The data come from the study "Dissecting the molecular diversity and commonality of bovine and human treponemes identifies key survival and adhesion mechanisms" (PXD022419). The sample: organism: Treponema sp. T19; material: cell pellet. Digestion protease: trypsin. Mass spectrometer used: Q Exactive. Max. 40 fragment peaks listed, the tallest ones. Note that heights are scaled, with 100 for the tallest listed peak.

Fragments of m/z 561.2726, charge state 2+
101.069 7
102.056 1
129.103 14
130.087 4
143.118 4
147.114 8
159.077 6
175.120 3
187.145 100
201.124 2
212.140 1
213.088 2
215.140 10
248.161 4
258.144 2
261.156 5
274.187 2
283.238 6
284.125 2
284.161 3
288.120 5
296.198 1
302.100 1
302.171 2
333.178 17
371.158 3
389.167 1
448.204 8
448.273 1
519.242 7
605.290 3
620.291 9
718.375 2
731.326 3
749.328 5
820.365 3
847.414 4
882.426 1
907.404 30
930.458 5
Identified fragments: 102.06: imm(E), 129.10: y1-H2O, 130.09: y1-NH3, 147.11: y1, 159.08: SA internal, 187.15: a2, 201.12: IS internal, 215.14: b2, 258.14: y2-H2O, 284.16: b3-H2O, 288.12: SAE internal, 302.10: DGE internal, 302.17: b3, 333.18: y3, 389.17: SAET internal, 448.20: y4, 519.24: y5, 620.29: y6, 731.33: y7-H2O, 749.33: y7, 820.37: y8, 907.40: y9
Proposed peptide: TISAETADGEK - 0.99
Mods: none; Formula: C45H76N12O21; Matched intensity: 81%; Cleavages seen: 8 of 10; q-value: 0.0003; From protein: DNA-binding protein (HMPREF9195_00289, A0AA87TFJ2); Residues: 90-100